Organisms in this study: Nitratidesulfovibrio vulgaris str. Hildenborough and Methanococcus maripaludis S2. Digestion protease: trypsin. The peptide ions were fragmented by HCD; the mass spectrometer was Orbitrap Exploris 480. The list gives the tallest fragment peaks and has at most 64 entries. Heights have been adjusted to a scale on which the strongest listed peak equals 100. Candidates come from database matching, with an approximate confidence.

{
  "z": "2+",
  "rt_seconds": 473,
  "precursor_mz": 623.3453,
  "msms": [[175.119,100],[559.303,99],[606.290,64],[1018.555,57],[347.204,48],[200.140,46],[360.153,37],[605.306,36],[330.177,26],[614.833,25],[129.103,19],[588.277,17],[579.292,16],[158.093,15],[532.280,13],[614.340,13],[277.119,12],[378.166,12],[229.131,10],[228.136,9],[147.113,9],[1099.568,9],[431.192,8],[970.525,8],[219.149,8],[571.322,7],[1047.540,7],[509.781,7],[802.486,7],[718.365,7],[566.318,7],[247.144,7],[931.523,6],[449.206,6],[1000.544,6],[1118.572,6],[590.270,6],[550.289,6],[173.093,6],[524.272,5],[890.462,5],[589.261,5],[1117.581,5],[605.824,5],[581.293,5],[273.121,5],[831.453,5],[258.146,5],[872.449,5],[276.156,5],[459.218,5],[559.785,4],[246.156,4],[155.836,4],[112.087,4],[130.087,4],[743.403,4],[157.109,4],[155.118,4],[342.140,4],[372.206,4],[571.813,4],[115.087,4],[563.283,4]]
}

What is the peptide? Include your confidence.
1. NISEIREKEK (secure)

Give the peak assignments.
y(1) at 147.113, y(2) at 276.156, y(6) at 802.486, y(7) at 931.523, y(8) at 1018.555, y(8)^2 at 509.781, y(9)^2 at 566.318, b(2) at 228.136, b(8) at 970.525, b(9) at 1099.568, b(9)^2 at 550.289, y(1)-H2O at 129.103, y(1)-NH3 at 130.087, y(2)-H2O at 258.146, y(8)-H2O at 1000.544, a(2) at 200.140, p-H2O^2 at 614.340, p-NH3^2 at 614.833, Imm-R-NH3 at 112.087